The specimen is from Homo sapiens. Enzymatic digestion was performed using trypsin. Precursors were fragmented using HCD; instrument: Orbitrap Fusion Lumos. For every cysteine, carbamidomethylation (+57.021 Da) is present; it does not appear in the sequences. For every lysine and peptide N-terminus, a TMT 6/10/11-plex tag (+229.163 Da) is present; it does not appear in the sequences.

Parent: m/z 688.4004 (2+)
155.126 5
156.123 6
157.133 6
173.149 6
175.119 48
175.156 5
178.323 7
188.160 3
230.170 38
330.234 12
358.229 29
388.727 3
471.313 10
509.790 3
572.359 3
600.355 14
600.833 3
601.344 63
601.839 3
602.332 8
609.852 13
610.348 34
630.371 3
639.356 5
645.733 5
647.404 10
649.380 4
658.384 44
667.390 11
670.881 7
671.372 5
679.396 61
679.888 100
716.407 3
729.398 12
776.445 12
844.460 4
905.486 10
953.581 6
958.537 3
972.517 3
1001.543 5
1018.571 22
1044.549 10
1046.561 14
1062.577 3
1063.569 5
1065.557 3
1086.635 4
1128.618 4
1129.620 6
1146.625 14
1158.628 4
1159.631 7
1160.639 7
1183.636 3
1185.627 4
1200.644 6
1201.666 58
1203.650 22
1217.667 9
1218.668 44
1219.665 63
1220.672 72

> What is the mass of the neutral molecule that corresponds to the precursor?
Multiplying (m/z − 1.00728) by 2 gives a neutral mass of 1374.786 Da.

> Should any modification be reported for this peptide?
Modifications to report: none.

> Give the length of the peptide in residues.
Peptide length = 7 residues.

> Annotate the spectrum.
| m/z | ion |
|---|---|
| 175.119 | y1+ |
| 230.170 | whole tag |
| 330.234 | a1+ |
| 358.229 | b1+ |
| 388.727 | y4++ |
| 471.313 | b2+ |
| 509.790 | y6++ |
| 572.359 | a3+ |
| 600.355 | b3+ |
| 601.344 | b6++ |
| 602.332 | EKD internal |
| 630.371 | y3-NH3+ |
| 647.404 | y3+ |
| 679.396 | precursor-H2O++ |
| 679.888 | precursor-NH3++ |
| 729.398 | b4+ |
| 776.445 | y4+ |
| 905.486 | y5+ |
| 1001.543 | y6-NH3+ |
| 1018.571 | y6+ |

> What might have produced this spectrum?
QLEEKDR [very high]

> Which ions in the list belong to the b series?
b1, b2, b3, b4 and b6.

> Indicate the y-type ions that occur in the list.
y1, y3, y4, y5 and y6.